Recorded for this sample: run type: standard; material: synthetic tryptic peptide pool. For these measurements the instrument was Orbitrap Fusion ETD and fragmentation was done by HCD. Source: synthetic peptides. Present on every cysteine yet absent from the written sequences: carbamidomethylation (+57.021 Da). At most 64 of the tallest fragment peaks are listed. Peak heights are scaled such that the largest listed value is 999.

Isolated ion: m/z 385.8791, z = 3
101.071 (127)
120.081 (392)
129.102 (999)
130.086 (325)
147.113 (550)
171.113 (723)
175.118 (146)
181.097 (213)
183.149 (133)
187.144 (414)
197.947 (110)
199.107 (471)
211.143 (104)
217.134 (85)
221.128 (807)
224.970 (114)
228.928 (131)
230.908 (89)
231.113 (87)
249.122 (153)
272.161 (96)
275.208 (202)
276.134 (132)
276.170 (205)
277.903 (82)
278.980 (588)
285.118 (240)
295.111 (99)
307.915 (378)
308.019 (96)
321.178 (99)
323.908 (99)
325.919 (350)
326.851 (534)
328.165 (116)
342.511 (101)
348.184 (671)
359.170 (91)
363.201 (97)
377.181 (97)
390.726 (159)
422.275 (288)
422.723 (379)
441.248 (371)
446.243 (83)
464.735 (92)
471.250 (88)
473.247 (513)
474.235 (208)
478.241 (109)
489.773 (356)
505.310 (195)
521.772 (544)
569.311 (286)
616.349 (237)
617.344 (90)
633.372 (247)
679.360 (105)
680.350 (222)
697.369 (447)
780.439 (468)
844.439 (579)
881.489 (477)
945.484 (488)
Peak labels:
147.113	y1 +K
275.208	y2 +K
422.275	y3 +F
569.311	y4 +M(ox)
697.369	y5 +Q
844.439	y6 +F
422.723	y6^2+
945.484	y7 +T
473.247	y7^2+
521.772	y8^2+ +P
348.184	y8^3+
211.143	b2 +IP
129.102	y1-H2O
130.086	y1-NH3
505.310	y4-CH4SO
633.372	y5-CH4SO
680.350	y5-NH3
780.439	y6-CH4SO
390.726	y6-CH4SO^2+
881.489	y7-CH4SO
464.735	y7-NH3^2+
489.773	y8-CH4SO^2+
441.248	b4-H2O
183.149	a2
359.170	internal TFQ-H2O
377.181	internal TFQ
474.235	internal PTFQ
101.071	imm(Q)
120.081	imm(F)
Best candidate: IPTFQM(ox)FKK
P(correct): 0.99
PTMs: oxidation on M6 | Formula: C55H86N12O13S | Theoretical neutral mass: 1154.6158 Da | Matched intensity: 57% | Bonds covered: 8 of 8 | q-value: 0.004 | Measured neutral mass: 1154.615 Da | Peptide ends: one end was not made by the enzyme | Residues the ladder does not order: none